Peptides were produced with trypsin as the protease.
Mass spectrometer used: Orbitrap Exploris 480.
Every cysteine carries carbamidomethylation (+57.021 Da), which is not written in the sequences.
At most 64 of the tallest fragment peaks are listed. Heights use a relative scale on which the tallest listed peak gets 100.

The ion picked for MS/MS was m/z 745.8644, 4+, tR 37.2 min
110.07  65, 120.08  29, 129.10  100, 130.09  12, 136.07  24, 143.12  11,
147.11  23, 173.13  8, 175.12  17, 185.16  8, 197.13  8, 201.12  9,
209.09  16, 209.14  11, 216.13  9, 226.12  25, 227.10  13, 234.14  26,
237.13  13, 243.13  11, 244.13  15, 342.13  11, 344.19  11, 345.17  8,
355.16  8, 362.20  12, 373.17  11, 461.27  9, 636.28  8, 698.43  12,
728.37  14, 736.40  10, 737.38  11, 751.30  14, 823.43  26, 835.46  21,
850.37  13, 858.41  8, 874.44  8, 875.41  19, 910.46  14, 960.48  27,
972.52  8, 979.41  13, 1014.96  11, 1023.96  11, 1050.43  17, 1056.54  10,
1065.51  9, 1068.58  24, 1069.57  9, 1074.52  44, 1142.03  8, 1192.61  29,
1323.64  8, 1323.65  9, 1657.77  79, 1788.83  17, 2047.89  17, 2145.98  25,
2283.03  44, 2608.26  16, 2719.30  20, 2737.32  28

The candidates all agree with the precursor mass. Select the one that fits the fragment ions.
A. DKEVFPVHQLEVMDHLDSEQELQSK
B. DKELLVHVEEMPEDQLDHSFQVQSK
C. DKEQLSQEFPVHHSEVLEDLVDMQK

Answer B: DKELLVHVEEMPEDQLDHSFQVQSK.

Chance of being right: 0.99
Ions assigned:
| m/z | ion |
|---|---|
| 129.10 | y1-H2O |
| 1657.77 | y14 |
| 110.07 | imm H |
| 2283.03 | y19 |
| 120.08 | imm F |
| 1192.61 | b10 |
| 2737.32 | y23 |
| 960.48 | y8 |
| 823.43 | y7 |
| 234.14 | y2 |
| 2145.98 | y18 |
| 226.12 | b2-H2O |
| 147.11 | y1 |
| 835.46 | b7 |
| 2719.30 | y23-H2O |
| 1788.83 | y15 |
| 2608.26 | y22 |
| 244.13 | b2 |
| 227.10 | b2-NH3 |
| 237.13 | int VH |
| 362.20 | y3 |
| 130.09 | y1-NH3 |
| 1023.96 | y17²⁺ |
| 243.13 | int EL |
| 1014.96 | y17-H2O²⁺ |
| 342.13 | int PED |
| 344.19 | y3-H2O |
| 209.14 | int VH-CO |
| 373.17 | b3 |
| 736.40 | y6 |
| 1323.65 | b11 |
| 461.27 | y4 |
| 216.13 | a2 |
| 345.17 | a3 |
| 1142.03 | y19²⁺ |
| 355.16 | b3-H2O |